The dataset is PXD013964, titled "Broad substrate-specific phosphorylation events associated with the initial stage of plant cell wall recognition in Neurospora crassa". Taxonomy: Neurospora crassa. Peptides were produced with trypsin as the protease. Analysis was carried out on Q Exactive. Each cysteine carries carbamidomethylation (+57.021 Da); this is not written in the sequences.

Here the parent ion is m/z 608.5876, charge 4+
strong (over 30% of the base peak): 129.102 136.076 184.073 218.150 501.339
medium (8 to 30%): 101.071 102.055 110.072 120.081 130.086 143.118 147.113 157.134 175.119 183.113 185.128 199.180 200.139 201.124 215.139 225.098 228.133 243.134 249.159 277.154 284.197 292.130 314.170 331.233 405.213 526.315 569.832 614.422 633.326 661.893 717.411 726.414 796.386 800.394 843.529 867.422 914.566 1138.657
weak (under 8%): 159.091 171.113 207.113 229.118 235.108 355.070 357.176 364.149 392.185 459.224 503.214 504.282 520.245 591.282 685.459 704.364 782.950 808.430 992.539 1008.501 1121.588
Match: LYQVEYALEAISHAGTAIGILAK
Certainty: almost certain
Also possible: n/a
PTMs: none
Formula: C112H179N27O33
Calculated monoisotopic mass: 2430.3159 Da
Error: +2.2 ppm
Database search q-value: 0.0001
From protein: Proteasome subunit alpha type (pca-3, Q7S2D6)
Protein positions: 18-40
Ion assignments: 101.071: imm(Q) | 102.055: imm(E) | 110.072: imm(H) | 129.102: y1-H2O | 130.086: y1-NH3 | 136.076: imm(Y) | 143.118: int IG-CO | 147.113: y1 | 157.134: int AL-CO | 171.113: int IG | 185.128: int AL | 200.139: y2-H2O | 201.124: y2-NH3 | 207.113: int YA-CO | 215.139: int LE-CO | 218.150: y2 | 225.098: int SH | 228.133: int QV | 229.118: int VE | 235.108: int YA | 243.134: int LE | 249.159: a2 | 277.154: b2 | 284.197: int IGI | 292.130: int YQ | 314.170: int ALE | 331.233: y3 | 357.176: int QVE | 364.149: int EYA | 405.213: b3 | 501.339: y5 | 504.282: b4 | 526.315: y11^2+ | 569.832: y12^2+ | 614.422: y6 | 633.326: b5 | 661.893: y14^2+ | 685.459: y7 | 717.411: y15-H2O^2+ | 726.414: y15^2+ | 782.950: y16^2+ | 796.386: b6 | 843.529: y9 | 867.422: b7 | 914.566: y10 | 1138.657: y12